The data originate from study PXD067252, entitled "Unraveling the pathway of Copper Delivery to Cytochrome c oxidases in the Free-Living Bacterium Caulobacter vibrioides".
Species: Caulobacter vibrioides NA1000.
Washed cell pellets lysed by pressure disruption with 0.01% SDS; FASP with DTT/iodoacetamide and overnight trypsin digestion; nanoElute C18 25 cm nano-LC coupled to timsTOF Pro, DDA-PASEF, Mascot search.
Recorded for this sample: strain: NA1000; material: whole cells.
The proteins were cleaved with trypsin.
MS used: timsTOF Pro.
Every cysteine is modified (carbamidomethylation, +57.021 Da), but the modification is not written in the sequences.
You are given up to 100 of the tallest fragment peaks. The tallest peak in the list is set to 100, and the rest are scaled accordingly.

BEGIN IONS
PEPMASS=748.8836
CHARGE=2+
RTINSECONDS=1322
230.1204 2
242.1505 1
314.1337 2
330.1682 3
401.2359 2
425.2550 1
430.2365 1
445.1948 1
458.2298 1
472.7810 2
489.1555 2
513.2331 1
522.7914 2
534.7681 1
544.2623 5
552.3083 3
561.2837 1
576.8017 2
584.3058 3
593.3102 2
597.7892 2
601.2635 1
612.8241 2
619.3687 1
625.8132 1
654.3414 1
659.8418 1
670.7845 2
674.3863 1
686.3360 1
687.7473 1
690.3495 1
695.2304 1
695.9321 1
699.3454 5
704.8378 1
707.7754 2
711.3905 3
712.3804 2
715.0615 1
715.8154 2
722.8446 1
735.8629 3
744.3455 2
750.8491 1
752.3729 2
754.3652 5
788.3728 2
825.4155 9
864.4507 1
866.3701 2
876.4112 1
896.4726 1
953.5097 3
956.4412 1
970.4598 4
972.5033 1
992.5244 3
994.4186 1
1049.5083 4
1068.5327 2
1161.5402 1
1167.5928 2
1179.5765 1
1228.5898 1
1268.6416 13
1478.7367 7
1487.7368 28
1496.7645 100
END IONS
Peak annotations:
552.3083 y4
825.4155 y7 +N[+0.9840]GT
953.5097 y8 +K
1068.5327 y9 +D
534.7681 y9++
1167.5928 y10 +V
584.3058 y10++
1268.6416 y11 +T
699.3454 y12++ +E
330.1682 b3 +VET
544.2623 b5 +VD
625.8132 y11-H2O++
690.3495 y12-H2O++
654.3414 b6-H2O
1496.7645 prec
Suggested sequence: VETVDKN[+0.9840]GTTLYR - 0.75
Neutral mass: 1495.753 Da